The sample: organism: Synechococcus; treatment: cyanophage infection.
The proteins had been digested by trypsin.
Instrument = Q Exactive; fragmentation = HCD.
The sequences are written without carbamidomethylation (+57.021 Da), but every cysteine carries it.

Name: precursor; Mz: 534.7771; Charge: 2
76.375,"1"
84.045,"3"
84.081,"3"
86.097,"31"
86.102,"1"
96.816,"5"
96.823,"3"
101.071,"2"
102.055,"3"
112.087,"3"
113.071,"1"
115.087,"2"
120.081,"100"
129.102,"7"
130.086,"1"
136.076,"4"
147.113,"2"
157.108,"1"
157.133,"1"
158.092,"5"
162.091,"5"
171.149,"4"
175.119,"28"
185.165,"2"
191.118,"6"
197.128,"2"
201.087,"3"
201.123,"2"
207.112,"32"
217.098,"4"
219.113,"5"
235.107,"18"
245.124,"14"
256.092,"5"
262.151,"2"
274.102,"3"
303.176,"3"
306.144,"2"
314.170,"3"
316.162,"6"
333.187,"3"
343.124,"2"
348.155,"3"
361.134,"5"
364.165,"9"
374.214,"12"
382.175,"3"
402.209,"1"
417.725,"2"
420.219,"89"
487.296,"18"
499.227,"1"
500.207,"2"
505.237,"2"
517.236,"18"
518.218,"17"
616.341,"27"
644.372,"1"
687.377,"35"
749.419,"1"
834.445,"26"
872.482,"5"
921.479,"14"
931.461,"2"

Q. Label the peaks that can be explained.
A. y1 175.119, y2 303.176, y3 374.214, y4 487.296, y5 616.341, y6 687.377, y7 834.445, y7++ 417.725, y8 921.479, b2 235.107, b3 382.175, y1-H2O 157.108, y1-NH3 158.092, b2-H2O 217.098, b3-H2O 364.165, a2 207.112, internal-FA-CO 191.118, internal-AE 201.087, internal-FA 219.113, internal-SFA 306.144, internal-AEL 314.170, internal-FAE 348.155, immonium E-H2O 84.045, immonium L/I 86.097, immonium Q 101.071, immonium E 102.055, immonium R-NH3 112.087, immonium F 120.081

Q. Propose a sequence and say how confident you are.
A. FSFAELAQR - 99%

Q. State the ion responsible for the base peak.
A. m/z 120.081 is identified as immonium F, representing the immonium ion of phenylalanine.

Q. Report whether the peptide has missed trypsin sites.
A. None.

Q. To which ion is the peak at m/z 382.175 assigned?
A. That peak, m/z 382.175, is b3: the first 3 residues (FSF), charge 1+.